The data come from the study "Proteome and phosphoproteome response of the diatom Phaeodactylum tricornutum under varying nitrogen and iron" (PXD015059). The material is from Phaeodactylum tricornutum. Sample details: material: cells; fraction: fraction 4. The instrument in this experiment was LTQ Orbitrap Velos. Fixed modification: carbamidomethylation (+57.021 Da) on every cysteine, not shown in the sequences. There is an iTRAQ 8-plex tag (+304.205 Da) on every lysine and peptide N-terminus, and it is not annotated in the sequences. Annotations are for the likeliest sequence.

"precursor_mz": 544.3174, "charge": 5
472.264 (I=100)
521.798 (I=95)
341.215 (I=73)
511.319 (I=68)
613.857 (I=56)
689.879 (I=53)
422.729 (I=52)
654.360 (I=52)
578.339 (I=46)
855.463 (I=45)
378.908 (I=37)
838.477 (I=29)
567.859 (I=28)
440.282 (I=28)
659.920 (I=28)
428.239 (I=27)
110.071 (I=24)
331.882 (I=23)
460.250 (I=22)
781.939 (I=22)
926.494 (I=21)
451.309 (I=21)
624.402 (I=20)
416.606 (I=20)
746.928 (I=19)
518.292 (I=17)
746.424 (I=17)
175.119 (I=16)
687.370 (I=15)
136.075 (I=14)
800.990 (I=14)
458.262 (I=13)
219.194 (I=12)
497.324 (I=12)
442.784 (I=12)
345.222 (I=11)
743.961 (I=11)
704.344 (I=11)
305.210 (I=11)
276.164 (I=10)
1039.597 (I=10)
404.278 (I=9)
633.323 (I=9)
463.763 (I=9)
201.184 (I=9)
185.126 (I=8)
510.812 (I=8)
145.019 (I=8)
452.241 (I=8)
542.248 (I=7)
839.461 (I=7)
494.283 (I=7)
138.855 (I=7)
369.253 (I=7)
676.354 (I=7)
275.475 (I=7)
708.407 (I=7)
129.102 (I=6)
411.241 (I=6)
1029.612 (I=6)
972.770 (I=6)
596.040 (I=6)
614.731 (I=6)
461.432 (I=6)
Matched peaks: 175.119 is y1+; 185.126 is internal IA; 276.164 is y2+; 305.210 is whole tag; 369.253 is internal IALA; 422.729 is b5++; 460.250 is y10+++; 472.264 is b6++; 518.292 is y4+; 521.798 is b7++; 578.339 is b8++; 613.857 is b9++; 633.323 is y5+; 654.360 is y9++; 689.879 is y10++; 704.344 is y6+; 746.424 is y11++; 746.928 is y11++ isotope; 781.939 is y12++; 838.477 is y13++; 926.494 is b6-NH3+
Sequence: RGDPNVVIALAGNKADLETR
Chance of being right: 0.99
Competing matches: none found
Theoretical neutral mass: 2716.5445 Da | Mass error: +2.2 ppm